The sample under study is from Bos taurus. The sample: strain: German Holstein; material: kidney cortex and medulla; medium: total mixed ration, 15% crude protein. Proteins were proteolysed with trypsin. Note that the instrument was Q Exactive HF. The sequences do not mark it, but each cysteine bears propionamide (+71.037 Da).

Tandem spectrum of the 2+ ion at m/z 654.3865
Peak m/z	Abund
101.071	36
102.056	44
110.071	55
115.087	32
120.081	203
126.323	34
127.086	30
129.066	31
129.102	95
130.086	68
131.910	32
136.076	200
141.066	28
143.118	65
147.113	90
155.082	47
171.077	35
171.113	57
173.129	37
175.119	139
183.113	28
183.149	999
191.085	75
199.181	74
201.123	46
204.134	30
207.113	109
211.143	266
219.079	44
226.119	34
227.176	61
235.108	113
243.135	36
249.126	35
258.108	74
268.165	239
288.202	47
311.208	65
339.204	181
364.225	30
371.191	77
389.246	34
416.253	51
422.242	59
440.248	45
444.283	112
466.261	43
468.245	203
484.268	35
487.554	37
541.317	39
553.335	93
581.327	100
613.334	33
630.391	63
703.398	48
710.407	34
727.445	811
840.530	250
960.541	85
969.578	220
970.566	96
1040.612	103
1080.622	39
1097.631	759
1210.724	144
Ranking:
1. PLGAELPLQTLR	0.99
Mods: none | Molecular formula: C59H102N16O17 | Theoretical neutral mass: 1306.7609 Da | Intensity explained: 70% | Bonds covered: 10 of 11 | Neutral mass: 1306.758 Da | Residues the ladder does not order: L8-Q9
Assigned peaks: 175.119: y1; 288.202: y2; 389.246: y3; 630.391: y5; 727.445: y6; 364.225: y6(2+); 840.530: y7; 969.578: y8; 1040.612: y9; 1097.631: y10; 1210.724: y11; 211.143: b2; 268.165: b3; 339.204: b4; 468.245: b5; 581.327: b6; 710.407: y6-NH3; 1080.622: y10-NH3; 183.149: a2; 311.208: a4; 440.248: a5; 553.335: a6; 129.066: internal-GA; 143.118: internal-LG-CO; 171.113: internal-LG; 243.135: internal-EL; 258.108: internal-GAE; 371.191: internal-LGAE; 101.071: imm(Q); 102.056: imm(E)